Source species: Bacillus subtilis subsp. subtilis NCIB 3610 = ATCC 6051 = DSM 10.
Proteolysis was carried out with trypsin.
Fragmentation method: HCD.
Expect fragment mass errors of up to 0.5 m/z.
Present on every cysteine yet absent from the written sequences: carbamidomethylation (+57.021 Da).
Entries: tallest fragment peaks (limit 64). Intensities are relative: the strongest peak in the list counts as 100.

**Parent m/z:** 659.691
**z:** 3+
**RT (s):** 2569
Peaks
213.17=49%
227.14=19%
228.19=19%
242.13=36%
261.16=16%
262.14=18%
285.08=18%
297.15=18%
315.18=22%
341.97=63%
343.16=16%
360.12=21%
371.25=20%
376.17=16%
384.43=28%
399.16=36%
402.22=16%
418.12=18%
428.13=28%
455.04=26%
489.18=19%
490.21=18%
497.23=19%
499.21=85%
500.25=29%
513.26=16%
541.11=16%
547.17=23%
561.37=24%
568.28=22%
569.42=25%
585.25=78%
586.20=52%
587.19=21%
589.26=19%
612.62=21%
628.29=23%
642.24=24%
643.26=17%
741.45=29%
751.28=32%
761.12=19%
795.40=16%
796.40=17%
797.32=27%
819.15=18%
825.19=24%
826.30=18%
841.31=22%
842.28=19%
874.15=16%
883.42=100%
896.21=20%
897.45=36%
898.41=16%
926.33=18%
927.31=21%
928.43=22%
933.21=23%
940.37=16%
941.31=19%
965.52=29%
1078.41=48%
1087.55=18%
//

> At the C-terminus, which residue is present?
K (lysine).

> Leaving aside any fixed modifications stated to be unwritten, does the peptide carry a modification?
No reportable modification.

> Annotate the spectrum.
213.17 = b2+, 228.19 = y2-H2O+, 360.12 = y3+, 497.23 = y4+, 568.28 = y5+, 589.26 = y16+++, 841.31 = y8+, 883.42 = y16++, 940.37 = y9+, 1087.55 = y10+

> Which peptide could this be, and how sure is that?
1. LVEANLIHFVASDAHNVK (confidence 99%)

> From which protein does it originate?
Tyrosine-protein phosphatase YwqE (ywqE, P96717), residues 182 to 199; number of other genes with the same peptide: 1.